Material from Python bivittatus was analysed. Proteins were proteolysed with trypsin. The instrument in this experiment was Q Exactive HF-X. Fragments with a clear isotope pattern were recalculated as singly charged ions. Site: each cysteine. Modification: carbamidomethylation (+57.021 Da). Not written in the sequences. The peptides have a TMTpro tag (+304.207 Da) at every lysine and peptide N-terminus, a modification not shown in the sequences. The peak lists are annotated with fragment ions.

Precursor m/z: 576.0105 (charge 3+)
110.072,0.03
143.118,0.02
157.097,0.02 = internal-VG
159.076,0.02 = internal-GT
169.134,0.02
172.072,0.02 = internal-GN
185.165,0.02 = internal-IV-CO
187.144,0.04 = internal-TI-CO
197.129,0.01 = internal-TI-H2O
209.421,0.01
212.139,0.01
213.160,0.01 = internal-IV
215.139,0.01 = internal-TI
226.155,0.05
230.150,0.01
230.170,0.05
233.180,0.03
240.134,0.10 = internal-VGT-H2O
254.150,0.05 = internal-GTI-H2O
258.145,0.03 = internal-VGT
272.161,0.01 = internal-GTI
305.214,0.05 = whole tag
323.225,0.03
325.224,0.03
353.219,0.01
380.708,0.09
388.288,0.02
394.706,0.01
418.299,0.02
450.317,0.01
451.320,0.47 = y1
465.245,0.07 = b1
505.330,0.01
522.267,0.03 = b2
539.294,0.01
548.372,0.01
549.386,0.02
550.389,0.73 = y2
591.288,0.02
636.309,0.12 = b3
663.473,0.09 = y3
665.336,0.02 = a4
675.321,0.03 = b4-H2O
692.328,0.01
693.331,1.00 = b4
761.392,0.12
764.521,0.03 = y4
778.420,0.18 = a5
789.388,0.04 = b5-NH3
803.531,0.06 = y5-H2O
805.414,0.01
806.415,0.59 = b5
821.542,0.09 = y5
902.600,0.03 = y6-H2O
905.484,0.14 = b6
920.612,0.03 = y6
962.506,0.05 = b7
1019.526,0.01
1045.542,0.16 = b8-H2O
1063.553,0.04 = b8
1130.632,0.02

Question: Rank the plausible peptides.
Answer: CGNGIVGTIVK
P(correct): 0.99

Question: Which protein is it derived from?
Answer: PDZ and LIM domain protein 4 (PDLIM4, A0A9F2R0F8), residues 258 to 268.

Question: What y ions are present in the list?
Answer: y1, y2, y3, y4, y5 and y6.

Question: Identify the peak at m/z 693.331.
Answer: The ion at m/z 693.331 is b4, corresponding to the first 4 residues (CGNG), charge 1+.

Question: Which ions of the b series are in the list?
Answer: b1, b2, b3, b4, b5, b6, b7 and b8.